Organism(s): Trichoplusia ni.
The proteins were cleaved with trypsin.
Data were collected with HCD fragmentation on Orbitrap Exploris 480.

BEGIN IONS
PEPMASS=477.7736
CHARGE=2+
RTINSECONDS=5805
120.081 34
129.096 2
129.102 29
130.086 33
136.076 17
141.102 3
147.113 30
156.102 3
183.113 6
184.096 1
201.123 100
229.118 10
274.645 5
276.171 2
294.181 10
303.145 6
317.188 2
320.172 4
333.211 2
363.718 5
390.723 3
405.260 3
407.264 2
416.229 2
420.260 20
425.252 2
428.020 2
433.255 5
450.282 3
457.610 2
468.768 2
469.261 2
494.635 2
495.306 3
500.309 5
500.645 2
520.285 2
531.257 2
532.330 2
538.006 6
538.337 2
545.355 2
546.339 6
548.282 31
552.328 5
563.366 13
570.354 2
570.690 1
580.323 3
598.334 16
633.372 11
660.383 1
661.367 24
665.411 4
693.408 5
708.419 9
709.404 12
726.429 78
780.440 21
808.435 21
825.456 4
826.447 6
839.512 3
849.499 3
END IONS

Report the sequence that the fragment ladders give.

From precursor m/z 477.7736 and charge 2+, the neutral mass comes to 953.533 Da.

Beginning at water plus a proton (19.018), read the y ions from the C-terminus:
y1 147.113: +128.095 = K
y2 294.181: +147.068 = F
y3 407.264: +113.083 = L/I
y4 563.366: +156.102 = R
y5 726.429: +163.063 = Y
y6 839.512: +113.083 = L/I
From the end of the y ladder to the whole peptide (MH+): 115.03 = D

Reading from the N-terminal end, the b series starts at a proton (1.007):
b2 229.118: +228.111 = a mass that would fit D + L/I, or E + V, or M + P
b4 548.282: +319.164 = a mass that would fit R + Y
b5 661.367: +113.085 = L/I
b6 808.435: +147.068 = F
The last b ion falls 128.09 short of MH+ minus water, which corresponds to K

The assignment is DLYRLFK, and calculation gives its mass as 953.533 Da. The steps do not tell L from I, so the letters chosen there are not shown by the ladders.

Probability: 99%
Ion assignments: immonium F at 120.081 | y1-H2O at 129.102 | y1-NH3 at 130.086 | immonium Y at 136.076 | y1 at 147.113 | a2 at 201.123 | b2 at 229.118 | b4++ at 274.645 | y2-H2O at 276.171 | y2 at 294.181 | internal-YR at 320.172 | y5++ at 363.718 | y3 at 407.264 | y6++ at 420.260 | internal-LYR at 433.255 | prec-H2O++ at 468.768 | prec-NH3++ at 469.261 | a4 at 520.285 | b4-NH3 at 531.257 | y4-H2O at 545.355 | y4-NH3 at 546.339 | b4 at 548.282 | y4 at 563.366 | internal-YRLF at 580.323 | a5 at 633.372 | b5 at 661.367 | y5-NH3 at 709.404 | y5 at 726.429 | a6 at 780.440 | b6 at 808.435 | y6 at 839.512